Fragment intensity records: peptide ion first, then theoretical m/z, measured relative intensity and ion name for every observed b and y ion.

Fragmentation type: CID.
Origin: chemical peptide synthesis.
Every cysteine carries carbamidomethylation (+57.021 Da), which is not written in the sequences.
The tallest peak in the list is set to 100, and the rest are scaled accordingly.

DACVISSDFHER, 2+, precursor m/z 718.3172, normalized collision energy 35
304.162 4 y2
347.102 25 b3
441.220 7 y3
446.170 22 b4
495.736 2 y8²⁺
545.270 4 y9²⁺
559.254 12 b5
588.289 13 y4
625.285 22 y10²⁺
646.286 5 b6
660.804 15 y11²⁺
703.316 12 y5
790.348 28 y6
848.345 2 b8
877.380 100 y7
990.464 86 y8
995.414 2 b9
1089.532 18 y9
1132.473 6 b10
1249.563 1 y10
1261.515 4 b11

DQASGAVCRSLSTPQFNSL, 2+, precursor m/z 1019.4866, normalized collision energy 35
480.245 2 y4
629.289 1 b7
705.357 79 y6
789.320 2 b8
806.404 18 y7
853.402 4 b16²⁺
862.425 2 y16²⁺
893.436 10 y8
897.944 2 y17²⁺
910.423 4 b17²⁺
945.421 6 b9
953.939 9 b18²⁺
961.973 5 y18²⁺
1006.520 1 y9
1032.453 2 b10
1093.552 3 y10
1145.537 28 b11
1232.569 20 b12
1249.654 2 y11
1333.616 100 b13
1409.684 6 y12
1508.753 2 y13
1558.728 3 b15
1705.796 2 b16

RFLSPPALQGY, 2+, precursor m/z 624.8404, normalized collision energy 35
182.081 6 y1
239.103 13 y2
304.177 3 b2
349.703 10 b6²⁺
367.161 21 y3
385.221 5 b7²⁺
417.261 27 b3
441.763 61 b8²⁺
480.245 16 y4
504.293 100 b4
505.793 66 b9²⁺
534.303 97 b10²⁺
551.282 3 y5
601.346 8 b5
648.335 5 y6
698.398 2 b6
745.388 81 y7
769.436 36 b7
832.420 23 y8
882.520 50 b8
945.504 1 y9
1010.578 29 b9
1067.600 10 b10

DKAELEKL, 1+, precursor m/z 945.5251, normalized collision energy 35
389.239 1 y3
444.209 5 b4
502.324 8 y4
557.293 19 b5
631.366 6 y5
686.336 54 b6
702.403 15 y6
814.430 100 b7
830.498 46 y7

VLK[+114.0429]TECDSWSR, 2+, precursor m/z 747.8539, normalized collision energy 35
262.151 4 y2
448.230 5 y3
455.298 39 b3
535.262 17 y4
556.345 5 b4
641.778 100 y9²⁺
650.289 8 y5
685.388 7 b5
698.320 19 y10²⁺
810.320 16 y6
845.419 3 b6
939.362 20 y7
960.445 8 b7
1040.410 67 y8
1047.478 2 b8
1233.557 4 b9
1282.548 7 y9
1320.589 2 b10

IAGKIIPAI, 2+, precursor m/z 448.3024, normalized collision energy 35
132.102 6 y1
185.128 17 b2
185.626 2 b4²⁺
203.139 2 y2
300.192 93 y3
347.237 8 b7²⁺
370.245 6 b4
382.755 45 b8²⁺
391.760 14 y8²⁺
413.276 6 y4
483.329 5 b5
526.360 2 y5
596.413 100 b6
693.466 5 b7
711.476 48 y7
764.503 54 b8
782.513 10 y8

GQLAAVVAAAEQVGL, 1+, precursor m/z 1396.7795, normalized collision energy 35
639.382 2 b7
710.420 4 b8
758.404 2 y8
781.457 9 b9
852.494 13 b10
857.473 1 y9
981.536 17 b11
1109.595 27 b12
1208.663 100 b13
1265.685 20 b14

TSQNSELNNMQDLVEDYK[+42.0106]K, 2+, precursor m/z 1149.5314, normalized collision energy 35
431.188 5 b4
480.282 20 y3
518.221 2 b5
595.309 34 y4
647.263 4 b6
655.818 3 y10²⁺
724.351 100 y5
760.347 10 b7
769.861 1 y12²⁺
823.420 54 y6
826.403 2 y13²⁺
874.390 11 b8
890.925 3 y14²⁺
934.441 4 y15²⁺
936.504 32 y7
988.433 11 b9
1051.531 59 y8
1055.491 17 y17²⁺
1076.479 7 b18²⁺
1099.008 3 y18²⁺
1119.474 23 b10
1179.589 33 y9
1247.532 12 b11
1310.630 32 y10
1362.559 14 b12
1424.673 50 y11
1475.643 17 b13
1538.716 76 y12
1574.712 36 b14
1651.800 43 y13
1703.754 13 b15
1780.842 19 y14
1818.781 15 b16
1867.874 12 y15
1981.917 10 y16

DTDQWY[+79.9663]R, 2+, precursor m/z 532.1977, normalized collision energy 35
175.119 7 y1
217.082 20 b2
332.109 12 b3
366.647 6 y4²⁺
418.149 70 y2
424.160 40 y5²⁺
460.167 27 b4
474.684 11 y6²⁺
604.228 100 y3
646.247 26 b5
732.286 13 y4
847.313 70 y5
889.276 9 b6

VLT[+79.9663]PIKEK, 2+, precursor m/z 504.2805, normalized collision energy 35
147.113 2 y1
213.160 33 b2
259.171 3 y4²⁺
276.155 12 y2
307.697 5 y5²⁺
366.706 5 b6²⁺
394.174 44 b3
398.204 33 y6²⁺
404.250 17 y3
454.746 1 y7²⁺
491.227 2 b4
517.334 5 y4
604.311 5 b5
614.387 100 y5
732.406 7 b6
795.401 60 y6
861.448 5 b7
908.485 4 y7

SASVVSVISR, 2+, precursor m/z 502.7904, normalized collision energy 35
159.076 9 b2
175.119 6 y1
246.108 7 b3
262.151 29 y2
330.706 2 y6²⁺
345.177 20 b4
375.235 43 y3
423.756 20 y8²⁺
444.245 40 b5
474.303 25 y4
531.277 10 b6
561.336 95 y5
630.346 13 b7
660.404 100 y6
743.430 15 b8
759.472 14 y7
830.462 7 b9
846.504 42 y8

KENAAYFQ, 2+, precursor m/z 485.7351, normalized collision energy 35
147.076 19 y1
258.145 1 b2
294.145 83 y2
339.166 7 b6²⁺
372.188 5 b3
412.701 38 b7²⁺
443.225 20 b4
457.208 55 y3
514.262 53 b5
528.245 15 y4
599.282 6 y5
677.325 100 b6
713.325 3 y6
824.394 83 b7

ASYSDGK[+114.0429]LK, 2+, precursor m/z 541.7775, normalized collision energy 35
159.076 2 b2
260.197 6 y2
322.140 2 b3
381.211 3 y6²⁺
409.172 7 b4
462.743 100 y7²⁺
502.335 8 y3
506.259 21 y8²⁺
524.199 36 b5
559.356 28 y4
674.383 32 y5
761.415 60 y6
823.358 8 b7
924.479 18 y7
936.442 10 b8

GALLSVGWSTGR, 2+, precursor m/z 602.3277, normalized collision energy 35
175.119 1 y1
232.140 7 y2
242.150 11 b3
333.188 18 y3
355.234 13 b4
420.220 44 y4
425.214 1 y8²⁺
442.266 13 b5
481.756 5 y9²⁺
538.298 13 y10²⁺
541.334 35 b6
573.817 2 y11²⁺
663.321 100 y6
762.389 27 y7
784.435 24 b8
849.421 49 y8
871.467 12 b9
962.505 10 y9
972.515 6 b10
1029.536 2 b11